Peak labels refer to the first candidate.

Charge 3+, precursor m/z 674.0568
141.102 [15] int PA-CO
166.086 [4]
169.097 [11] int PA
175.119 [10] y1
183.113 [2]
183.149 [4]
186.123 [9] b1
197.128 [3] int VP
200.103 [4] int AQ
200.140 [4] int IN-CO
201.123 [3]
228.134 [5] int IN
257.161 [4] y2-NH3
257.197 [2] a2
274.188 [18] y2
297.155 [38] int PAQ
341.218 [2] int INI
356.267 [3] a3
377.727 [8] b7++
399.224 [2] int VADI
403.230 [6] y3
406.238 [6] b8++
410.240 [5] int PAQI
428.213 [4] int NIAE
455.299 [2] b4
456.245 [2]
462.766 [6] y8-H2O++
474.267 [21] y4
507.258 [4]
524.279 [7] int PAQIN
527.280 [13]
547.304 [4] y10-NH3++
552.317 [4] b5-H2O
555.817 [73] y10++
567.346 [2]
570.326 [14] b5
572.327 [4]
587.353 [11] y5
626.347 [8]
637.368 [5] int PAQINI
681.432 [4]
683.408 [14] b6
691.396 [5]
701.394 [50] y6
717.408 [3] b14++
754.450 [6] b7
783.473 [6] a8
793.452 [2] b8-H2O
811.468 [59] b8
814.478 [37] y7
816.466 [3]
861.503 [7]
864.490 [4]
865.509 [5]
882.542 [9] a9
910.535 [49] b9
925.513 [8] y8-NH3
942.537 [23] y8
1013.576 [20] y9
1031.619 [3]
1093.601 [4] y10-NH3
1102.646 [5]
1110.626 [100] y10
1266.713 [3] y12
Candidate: (+57.02)-KVVADIAGVPAQINIAEVR
How sure: 0.75
Other possibilities: K(+57.02)VVADIAGVPAQINIAEVR 0.15
The site of the modification is ambiguous.

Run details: Recorded for this sample: method: data-dependent acquisition. Peptides were generated by digestion with trypsin. Fragmentation | HCD.